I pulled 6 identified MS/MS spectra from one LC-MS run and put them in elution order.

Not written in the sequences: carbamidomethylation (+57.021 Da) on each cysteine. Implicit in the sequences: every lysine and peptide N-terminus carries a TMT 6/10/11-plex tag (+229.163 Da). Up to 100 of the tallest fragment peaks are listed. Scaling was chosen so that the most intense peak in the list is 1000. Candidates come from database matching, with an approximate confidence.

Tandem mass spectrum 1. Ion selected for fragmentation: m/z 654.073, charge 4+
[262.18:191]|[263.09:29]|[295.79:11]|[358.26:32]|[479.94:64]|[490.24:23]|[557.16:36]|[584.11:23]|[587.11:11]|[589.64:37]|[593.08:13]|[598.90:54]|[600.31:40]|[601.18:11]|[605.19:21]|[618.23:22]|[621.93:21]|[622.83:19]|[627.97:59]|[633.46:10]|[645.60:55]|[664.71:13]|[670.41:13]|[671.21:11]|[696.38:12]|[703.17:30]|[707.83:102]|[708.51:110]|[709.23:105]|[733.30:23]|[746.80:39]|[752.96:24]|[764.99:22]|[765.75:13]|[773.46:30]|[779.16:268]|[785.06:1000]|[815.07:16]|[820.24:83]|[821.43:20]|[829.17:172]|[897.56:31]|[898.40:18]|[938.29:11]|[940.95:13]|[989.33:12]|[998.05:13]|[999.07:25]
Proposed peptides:
1) QPYPSRPPFDNQHSQDLDSR	99%
Modifications: only the fixed ones
Calculated monoisotopic mass: 2612.2571 Da
From protein: Tight junction protein 1 (TJP1, Q07157)
Fragment annotation: 262.18 = y2+, 490.24 = y4+, 605.19 = y5+, 733.30 = y6+, 820.24 = y7+, 358.26 = b1+, 618.23 = b3+, 707.83 = b10++, 764.99 = b11++, 829.17 = b12++, 785.06 = b18+++, 821.43 = y7+ isotope

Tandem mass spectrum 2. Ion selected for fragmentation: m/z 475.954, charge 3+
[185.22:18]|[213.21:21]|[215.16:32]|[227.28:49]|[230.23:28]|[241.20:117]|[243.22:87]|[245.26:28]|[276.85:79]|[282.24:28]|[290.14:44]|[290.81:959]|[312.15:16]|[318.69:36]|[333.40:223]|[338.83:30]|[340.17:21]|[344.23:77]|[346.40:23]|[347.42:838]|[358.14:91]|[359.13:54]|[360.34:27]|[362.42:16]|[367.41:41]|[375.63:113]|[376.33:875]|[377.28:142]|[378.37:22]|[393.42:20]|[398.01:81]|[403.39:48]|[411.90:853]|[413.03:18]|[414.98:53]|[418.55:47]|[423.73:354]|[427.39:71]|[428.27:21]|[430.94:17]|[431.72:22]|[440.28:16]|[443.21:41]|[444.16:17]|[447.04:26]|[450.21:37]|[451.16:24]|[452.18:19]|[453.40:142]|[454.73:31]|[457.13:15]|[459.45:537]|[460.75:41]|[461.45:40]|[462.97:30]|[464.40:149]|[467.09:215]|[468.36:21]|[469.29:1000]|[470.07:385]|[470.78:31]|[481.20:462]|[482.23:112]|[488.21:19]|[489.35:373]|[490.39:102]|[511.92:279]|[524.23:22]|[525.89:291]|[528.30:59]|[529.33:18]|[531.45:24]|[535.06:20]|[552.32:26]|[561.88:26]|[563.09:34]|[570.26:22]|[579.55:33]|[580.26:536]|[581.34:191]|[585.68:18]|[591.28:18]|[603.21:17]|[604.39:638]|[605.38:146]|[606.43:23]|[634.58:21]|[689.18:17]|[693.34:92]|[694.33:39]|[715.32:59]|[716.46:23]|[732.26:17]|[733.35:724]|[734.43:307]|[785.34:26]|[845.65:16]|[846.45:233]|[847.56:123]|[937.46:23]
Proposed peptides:
1) NHVIEDIK	99%
Modifications: only the fixed ones
Calculated monoisotopic mass: 1424.8393 Da
Fragment annotation: 376.33 = y1+, 489.35 = y2+, 604.39 = y3+, 733.35 = y4+, 846.45 = y5+, 423.73 = y5++, 344.23 = b1+, 481.20 = b2+, 241.20 = b2++, 580.26 = b3+, 290.81 = b3++, 693.34 = b4+, 347.42 = b4++, 411.90 = b5++, 937.46 = b6+, 469.29 = b6++, 525.89 = b7++, 464.40 = y6-H2O++, 552.32 = a3+, 358.14 = y4-H2O++ or y1-H2O+, 377.28 = y1+ isotope, 482.23 = b2+ isotope, 490.39 = y2+ isotope, 581.34 = b3+ isotope, 605.38 = y3+ isotope, 694.33 = b4+ isotope, 734.43 = y4+ isotope, 847.56 = y5+ isotope

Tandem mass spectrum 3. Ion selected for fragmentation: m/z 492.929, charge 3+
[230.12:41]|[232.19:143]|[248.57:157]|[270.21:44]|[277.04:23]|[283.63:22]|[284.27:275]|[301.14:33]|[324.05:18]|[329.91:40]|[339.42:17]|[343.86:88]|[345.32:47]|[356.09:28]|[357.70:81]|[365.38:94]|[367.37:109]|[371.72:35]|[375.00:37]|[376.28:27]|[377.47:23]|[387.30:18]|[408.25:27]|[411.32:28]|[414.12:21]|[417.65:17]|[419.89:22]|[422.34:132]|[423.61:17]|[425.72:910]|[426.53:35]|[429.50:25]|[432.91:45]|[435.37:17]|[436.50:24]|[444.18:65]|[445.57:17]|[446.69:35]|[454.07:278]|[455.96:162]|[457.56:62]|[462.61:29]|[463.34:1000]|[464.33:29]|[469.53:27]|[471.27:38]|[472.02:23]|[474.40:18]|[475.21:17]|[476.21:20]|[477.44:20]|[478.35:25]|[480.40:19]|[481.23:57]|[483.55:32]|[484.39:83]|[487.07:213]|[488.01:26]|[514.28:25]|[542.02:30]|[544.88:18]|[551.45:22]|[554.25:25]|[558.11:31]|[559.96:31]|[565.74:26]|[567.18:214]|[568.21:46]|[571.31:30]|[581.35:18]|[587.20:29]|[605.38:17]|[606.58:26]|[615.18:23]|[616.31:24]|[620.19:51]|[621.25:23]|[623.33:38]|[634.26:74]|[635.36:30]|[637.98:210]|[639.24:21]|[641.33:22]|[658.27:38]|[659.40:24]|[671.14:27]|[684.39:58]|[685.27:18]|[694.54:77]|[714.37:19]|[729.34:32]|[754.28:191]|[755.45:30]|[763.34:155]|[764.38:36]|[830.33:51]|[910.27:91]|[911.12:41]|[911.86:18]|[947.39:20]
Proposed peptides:
1) NQDAAQQFLGR	90%
Modifications: only the fixed ones
Calculated monoisotopic mass: 1475.7684 Da
From protein: Spectrin beta chain, non-erythrocytic 2 (SPTBN2, O15020)
Fragment annotation: 232.19 = y2+, 345.32 = y3+, 658.27 = b4+, 729.34 = b5+, 365.38 = b5++, 484.39 = b7-H2O++, 567.18 = y10++ or b8++, 487.07 = precursor-H2O+++

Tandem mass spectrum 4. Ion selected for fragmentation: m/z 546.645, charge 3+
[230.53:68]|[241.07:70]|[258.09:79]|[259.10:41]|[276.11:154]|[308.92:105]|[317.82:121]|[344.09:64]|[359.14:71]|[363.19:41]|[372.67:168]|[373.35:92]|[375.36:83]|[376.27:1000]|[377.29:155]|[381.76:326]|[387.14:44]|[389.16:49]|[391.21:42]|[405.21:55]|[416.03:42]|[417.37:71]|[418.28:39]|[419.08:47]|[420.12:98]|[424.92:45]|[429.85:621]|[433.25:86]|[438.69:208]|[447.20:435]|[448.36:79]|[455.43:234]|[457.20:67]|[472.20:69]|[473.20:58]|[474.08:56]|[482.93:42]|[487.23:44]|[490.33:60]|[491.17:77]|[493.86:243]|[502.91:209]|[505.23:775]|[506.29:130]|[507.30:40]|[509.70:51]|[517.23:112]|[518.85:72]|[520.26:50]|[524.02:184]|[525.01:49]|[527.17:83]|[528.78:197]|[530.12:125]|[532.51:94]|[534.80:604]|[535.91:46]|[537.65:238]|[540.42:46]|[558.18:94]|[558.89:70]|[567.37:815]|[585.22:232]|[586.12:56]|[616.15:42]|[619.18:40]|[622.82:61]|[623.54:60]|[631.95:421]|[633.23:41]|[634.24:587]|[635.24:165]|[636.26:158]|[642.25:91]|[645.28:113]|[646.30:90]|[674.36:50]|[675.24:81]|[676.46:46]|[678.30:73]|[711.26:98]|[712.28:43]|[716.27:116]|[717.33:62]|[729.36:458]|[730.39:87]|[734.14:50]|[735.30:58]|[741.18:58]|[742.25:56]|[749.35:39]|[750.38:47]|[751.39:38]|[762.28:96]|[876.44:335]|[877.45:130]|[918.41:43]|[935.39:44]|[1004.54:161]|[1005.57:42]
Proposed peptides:
1) ELIGSFQEEK	99%
Modifications: only the fixed ones
Calculated monoisotopic mass: 1636.9078 Da
From protein: Autophagy-related protein 2 homolog B (ATG2B, Q96BY7)
Fragment annotation: 376.27 = y1+, 505.23 = y2+, 634.24 = y3+, 317.82 = y3++, 762.28 = y4+, 381.76 = y4++, 455.43 = y5++, 527.17 = y7++, 472.20 = b2+, 585.22 = b3+, 642.25 = b4+, 729.36 = b5+, 876.44 = b6+, 438.69 = b6++, 1004.54 = b7+, 502.91 = b7++, 567.37 = b8++, 631.95 = b9++, 487.23 = y2-H2O+, 429.85 = b6-H2O++, 493.86 = b7-H2O++, 558.18 = b8-H2O++, 377.29 = y1+ isotope, 506.29 = y2+ isotope, 586.12 = b3+ isotope, 635.24 = y3+ isotope, 730.39 = b5+ isotope, 877.45 = b6+ isotope, 1005.57 = b7+ isotope

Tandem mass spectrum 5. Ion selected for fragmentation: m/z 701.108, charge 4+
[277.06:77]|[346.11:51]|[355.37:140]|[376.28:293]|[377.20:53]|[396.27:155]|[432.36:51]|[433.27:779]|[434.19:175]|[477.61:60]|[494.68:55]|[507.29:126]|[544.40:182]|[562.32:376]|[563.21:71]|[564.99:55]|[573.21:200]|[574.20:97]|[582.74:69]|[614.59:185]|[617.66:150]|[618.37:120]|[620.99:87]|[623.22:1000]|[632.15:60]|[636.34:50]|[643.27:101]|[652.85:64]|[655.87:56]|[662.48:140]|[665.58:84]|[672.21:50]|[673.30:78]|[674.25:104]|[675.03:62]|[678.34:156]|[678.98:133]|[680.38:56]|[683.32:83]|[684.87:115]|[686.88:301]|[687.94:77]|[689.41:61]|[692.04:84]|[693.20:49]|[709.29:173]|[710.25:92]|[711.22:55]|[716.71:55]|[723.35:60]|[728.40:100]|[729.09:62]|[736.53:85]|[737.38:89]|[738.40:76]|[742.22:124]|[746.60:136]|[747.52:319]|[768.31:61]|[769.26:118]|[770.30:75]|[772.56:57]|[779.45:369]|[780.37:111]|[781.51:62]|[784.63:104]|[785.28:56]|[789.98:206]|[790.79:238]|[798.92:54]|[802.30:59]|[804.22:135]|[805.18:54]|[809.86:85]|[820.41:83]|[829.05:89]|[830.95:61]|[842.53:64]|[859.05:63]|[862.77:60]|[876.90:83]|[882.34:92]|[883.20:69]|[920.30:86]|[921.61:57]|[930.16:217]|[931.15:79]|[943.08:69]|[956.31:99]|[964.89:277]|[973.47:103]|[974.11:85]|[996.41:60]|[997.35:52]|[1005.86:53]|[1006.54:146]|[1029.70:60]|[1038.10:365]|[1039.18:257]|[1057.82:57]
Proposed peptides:
1) ENSPFLNNVEVEQESFFEGK	90%
Modifications: only the fixed ones
Calculated monoisotopic mass: 2800.3961 Da
From protein: Solute carrier family 12 member 7 (SLC12A7, Q9Y666)
Fragment annotation: 376.28 = y1+, 433.27 = y2+, 562.32 = y3+, 709.29 = y4+, 355.37 = y4++, 779.45 = y11++, 829.05 = y12++, 943.08 = y14++, 804.22 = b5+, 930.16 = b14++, 973.47 = b15++, 544.40 = y3-H2O+, 1038.10 = b16-H2O++, 377.20 = y1+ isotope, 434.19 = y2+ isotope, 563.21 = y3+ isotope, 710.25 = y4+ isotope, 805.18 = b5+ isotope

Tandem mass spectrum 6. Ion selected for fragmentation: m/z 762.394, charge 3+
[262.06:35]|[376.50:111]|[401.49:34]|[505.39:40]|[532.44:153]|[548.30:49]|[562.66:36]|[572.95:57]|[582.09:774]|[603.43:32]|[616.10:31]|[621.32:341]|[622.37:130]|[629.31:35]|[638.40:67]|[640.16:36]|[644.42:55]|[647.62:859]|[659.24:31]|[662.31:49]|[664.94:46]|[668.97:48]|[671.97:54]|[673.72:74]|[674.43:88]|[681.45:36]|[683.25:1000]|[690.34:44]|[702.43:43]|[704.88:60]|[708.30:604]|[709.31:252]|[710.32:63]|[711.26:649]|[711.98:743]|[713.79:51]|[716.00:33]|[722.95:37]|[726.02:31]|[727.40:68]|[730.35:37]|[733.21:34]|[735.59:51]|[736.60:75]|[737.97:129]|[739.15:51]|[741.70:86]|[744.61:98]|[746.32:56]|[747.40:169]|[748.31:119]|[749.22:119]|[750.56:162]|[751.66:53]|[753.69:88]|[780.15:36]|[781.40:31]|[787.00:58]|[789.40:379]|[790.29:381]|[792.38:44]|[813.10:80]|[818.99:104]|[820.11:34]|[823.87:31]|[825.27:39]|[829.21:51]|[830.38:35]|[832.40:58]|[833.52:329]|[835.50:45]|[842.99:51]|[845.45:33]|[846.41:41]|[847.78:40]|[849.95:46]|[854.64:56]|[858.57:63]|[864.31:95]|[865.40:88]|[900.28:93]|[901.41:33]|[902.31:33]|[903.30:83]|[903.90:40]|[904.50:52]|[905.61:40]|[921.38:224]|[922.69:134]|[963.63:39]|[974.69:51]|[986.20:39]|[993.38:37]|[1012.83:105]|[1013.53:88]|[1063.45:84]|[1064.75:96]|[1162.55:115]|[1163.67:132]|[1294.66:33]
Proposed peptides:
1) EILDEAYVMAGVGSPYVSR	90%
Modifications: only the fixed ones
Calculated monoisotopic mass: 2284.1612 Da
From protein: Receptor tyrosine-protein kinase erbB-2 (ERBB2, P04626)
Fragment annotation: 262.06 = y2+, 621.32 = y5+, 708.30 = y6+, 864.31 = y8+, 921.38 = y9+, 900.28 = b6+, 1063.45 = b7+, 532.44 = b7++, 1162.55 = b8+, 647.62 = b9++, 683.25 = b10++, 711.26 = b11++, 789.40 = b13++, 1012.83 = b17++, 690.34 = y6-H2O+, 747.40 = y7-H2O+, 846.41 = y8-H2O+, 622.37 = y5+ isotope, 709.31 = y6+ isotope, 901.41 = b6+ isotope

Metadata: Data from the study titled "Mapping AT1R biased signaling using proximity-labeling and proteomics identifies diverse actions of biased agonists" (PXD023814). The sample was sourced from Homo sapiens. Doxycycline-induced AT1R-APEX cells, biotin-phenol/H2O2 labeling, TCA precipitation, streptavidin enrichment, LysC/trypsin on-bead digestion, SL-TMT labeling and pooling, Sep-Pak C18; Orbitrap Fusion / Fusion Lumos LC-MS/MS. Conditions of this sample: material: cells (streptavidin-enriched proximity-labeled proteins); genotype: doxycycline-inducible AT1R-APEX overexpression; extract: biotin-streptavidin enrichment; method: TMT multiplexed labeling, Orbitrap. The protease here was trypsin. For these spectra the fragmentation method was CID. Fragments were measured at unit resolution, so match them within 0.5 m/z.